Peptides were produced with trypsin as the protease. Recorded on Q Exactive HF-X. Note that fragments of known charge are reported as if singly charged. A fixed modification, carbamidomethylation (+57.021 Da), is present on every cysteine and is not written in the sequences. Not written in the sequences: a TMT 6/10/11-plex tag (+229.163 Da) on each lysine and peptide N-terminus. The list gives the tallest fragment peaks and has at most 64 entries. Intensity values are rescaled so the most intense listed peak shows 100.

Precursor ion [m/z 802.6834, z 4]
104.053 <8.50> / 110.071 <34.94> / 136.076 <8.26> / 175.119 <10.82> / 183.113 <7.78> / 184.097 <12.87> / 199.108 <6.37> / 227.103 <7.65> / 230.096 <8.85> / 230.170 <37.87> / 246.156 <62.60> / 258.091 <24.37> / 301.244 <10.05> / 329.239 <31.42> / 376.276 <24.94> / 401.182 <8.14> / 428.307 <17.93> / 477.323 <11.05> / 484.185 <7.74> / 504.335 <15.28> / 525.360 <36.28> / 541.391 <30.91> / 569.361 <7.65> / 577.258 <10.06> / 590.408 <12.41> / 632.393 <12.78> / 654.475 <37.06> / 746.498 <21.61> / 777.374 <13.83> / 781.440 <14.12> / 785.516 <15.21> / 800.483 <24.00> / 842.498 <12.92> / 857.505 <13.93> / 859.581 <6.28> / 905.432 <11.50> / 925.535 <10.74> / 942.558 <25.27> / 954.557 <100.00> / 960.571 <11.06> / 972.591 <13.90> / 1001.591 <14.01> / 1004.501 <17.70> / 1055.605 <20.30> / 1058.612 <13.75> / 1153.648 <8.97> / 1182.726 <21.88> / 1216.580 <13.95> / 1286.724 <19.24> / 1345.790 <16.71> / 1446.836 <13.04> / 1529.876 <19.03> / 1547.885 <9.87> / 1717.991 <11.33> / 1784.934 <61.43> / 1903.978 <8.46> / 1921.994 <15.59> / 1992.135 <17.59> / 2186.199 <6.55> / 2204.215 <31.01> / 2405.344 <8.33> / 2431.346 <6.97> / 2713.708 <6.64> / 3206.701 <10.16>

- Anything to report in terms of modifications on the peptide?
  None to report.

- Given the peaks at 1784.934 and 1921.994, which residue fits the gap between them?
  Gap: 137.060 | Match: histidine (H) | Residue mass: 137.059

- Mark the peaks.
  104.053 [imm(M)]; 110.071 [imm(H)]; 175.119 [y1]; 230.170 [cleaved tag]; 246.156 [y2]; 301.244 [a1]; 329.239 [b1]; 428.307 [b2]; 541.391 [b3]; 569.361 [int. PKN]; 577.258 [y5]; 654.475 [b4]; 777.374 [y7]; 781.440 [int. PKNPD]; 785.516 [b5]; 905.432 [y8]; 1001.591 [b7]; 1004.501 [y9]; 1058.612 [b8]; 1216.580 [y11]; 1286.724 [b10]; 1784.934 [y14]; 1903.978 [y15-H2O]; 1921.994 [y15]; 1992.135 [b14]; 2186.199 [b16-H2O]; 2204.215 [b16]; 2431.346 [b18]

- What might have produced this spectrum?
    VVLLMTDGIDHPKNPDVQSISEDAR 99%

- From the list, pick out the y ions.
  y1, y2, y5, y7, y8, y9, y11, y14 and y15.

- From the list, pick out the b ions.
  b1, b2, b3, b4, b5, b7, b8, b10, b14, b16 and b18.

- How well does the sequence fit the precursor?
  Theoretical m/z = 802.6826, thus error = +1.1 ppm.

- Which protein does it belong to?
  Collagen alpha-1(XXVIII) chain (COL28A1, Q2UY09), residues 155 to 179.